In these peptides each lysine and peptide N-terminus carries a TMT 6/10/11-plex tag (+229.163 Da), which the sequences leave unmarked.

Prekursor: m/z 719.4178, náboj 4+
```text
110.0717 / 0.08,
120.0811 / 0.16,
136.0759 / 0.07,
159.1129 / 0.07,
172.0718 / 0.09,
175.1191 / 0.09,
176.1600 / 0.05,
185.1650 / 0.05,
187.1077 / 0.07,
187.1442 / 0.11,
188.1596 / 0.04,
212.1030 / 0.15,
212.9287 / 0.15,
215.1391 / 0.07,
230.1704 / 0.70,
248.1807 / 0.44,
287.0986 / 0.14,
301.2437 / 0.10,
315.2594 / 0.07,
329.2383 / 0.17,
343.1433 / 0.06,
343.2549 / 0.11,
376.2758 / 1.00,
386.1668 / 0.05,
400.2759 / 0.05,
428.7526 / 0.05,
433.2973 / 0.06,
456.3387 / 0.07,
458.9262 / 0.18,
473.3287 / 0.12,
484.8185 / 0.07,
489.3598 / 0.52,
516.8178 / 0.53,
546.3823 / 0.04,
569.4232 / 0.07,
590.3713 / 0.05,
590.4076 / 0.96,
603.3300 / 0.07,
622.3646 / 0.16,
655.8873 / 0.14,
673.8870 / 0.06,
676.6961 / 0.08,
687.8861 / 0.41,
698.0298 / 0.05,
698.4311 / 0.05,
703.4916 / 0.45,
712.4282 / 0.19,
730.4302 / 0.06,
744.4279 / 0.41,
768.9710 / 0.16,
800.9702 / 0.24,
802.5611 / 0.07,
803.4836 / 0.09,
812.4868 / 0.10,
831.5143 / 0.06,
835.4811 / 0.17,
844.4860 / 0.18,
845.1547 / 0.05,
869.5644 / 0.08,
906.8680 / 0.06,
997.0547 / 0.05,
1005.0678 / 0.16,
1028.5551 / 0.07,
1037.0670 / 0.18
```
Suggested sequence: VAGM[Oxidation]AKPNMIISVNGDVITIK
Estimated confidence: 0.99
Runners-up: n/a
PTMs: oxidation on M4; Calculated monoisotopic mass: 2873.6691 Da; Precursor mass error: -9.4 ppm; Cleavages seen: 13 of 20; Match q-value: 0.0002; Organism: Equus caballus; Stretches of unproven order: G3-K6, P7-N8, V13-D16
Identified fragments:
  159.1129 internal-SV-CO
  172.0718 internal-NG
  187.1077 internal-SV
  187.1442 internal-IT-CO
  212.1030 internal-PN
  215.1391 internal-IT
  230.1704 intact tag
  287.0986 internal-NGD
  301.2437 a1
  329.2383 b1
  343.1433 internal-PNM
  376.2758 y1
  386.1668 internal-VNGD
  400.2759 b2
  489.3598 y2
  516.8178 b6^2
  590.4076 y3
  622.3646 b8^2
  687.8861 b9^2
  703.4916 y4
  744.4279 b10^2
  800.9702 b11^2
  802.5611 y5
  835.4811 b12-H2O^2
  844.4860 b12^2
  1028.5551 b16-NH3^2
  1037.0670 b16^2

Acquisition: Sample source (organism): Equus caballus. Sample conditions: strain: Warmblood; material: gluteus medius muscle; mixed groups: myofibrillar myopathy and control horses in one TMT10 set; extract: RIPA buffer protein extract, tryptic peptides. Proteolysis was carried out with trypsin. The mass spectrometer was Q Exactive HF.